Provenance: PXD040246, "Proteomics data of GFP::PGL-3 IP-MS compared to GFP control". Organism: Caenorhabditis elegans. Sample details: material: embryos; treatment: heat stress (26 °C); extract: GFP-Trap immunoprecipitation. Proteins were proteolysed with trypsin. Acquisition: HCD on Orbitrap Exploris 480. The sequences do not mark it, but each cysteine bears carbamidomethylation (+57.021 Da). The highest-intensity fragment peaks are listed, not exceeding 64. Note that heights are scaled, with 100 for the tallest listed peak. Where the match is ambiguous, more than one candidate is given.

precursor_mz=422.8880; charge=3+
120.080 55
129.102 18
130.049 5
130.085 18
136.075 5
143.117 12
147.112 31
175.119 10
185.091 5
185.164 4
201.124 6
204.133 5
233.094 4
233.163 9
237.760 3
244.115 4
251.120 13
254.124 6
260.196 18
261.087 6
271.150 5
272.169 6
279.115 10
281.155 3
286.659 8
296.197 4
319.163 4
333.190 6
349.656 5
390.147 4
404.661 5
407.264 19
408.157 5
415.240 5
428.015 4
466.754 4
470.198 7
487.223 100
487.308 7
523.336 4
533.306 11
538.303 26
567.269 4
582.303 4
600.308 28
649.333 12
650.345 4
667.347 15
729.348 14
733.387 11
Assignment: NRTDLEMFLK
Confidence in the match: 99%
Close rivals: none
Chemical formula: C55H91N15O17S | Calculated monoisotopic mass: 1265.6438 Da | Mass error: -1.3 ppm | Share of listed intensity explained: 73% | Cleavages seen: 7 of 9 | From protein: DRBM domain-containing protein (rde-4, G5EBF5) | Organism: Caenorhabditis elegans | Neutral mass: 1265.642 Da
Explained peaks:
120.080 55 imm. F
129.102 18 y1-H2O
130.049 5 unknown
130.085 18 y1-NH3
136.075 5 unknown
143.117 12 unknown
147.112 31 y1
175.119 10 unknown
185.091 5 unknown
185.164 4 unknown
201.124 6 unknown
204.133 5 y3^2+
233.094 4 internal EM-CO
233.163 9 unknown
237.760 3 unknown
244.115 4 b4^2+
251.120 13 internal MF-CO
254.124 6 b2-NH3
260.196 18 y2
261.087 6 internal EM
271.150 5 b2
272.169 6 unknown
279.115 10 internal MF
281.155 3 unknown
286.659 8 unknown
296.197 4 unknown
319.163 4 unknown
333.190 6 unknown
349.656 5 unknown
390.147 4 internal EMF-H2O
404.661 5 unknown
407.264 19 y3
408.157 5 internal EMF
415.240 5 unknown
428.015 4 unknown
466.754 4 unknown
470.198 7 b4-NH3
487.223 100 b4
487.308 7 unknown
523.336 4 unknown
533.306 11 unknown
538.303 26 y4
567.269 4 unknown
582.303 4 unknown
600.308 28 b5
649.333 12 y5-H2O
650.345 4 unknown
667.347 15 y5
729.348 14 b6
733.387 11 unknown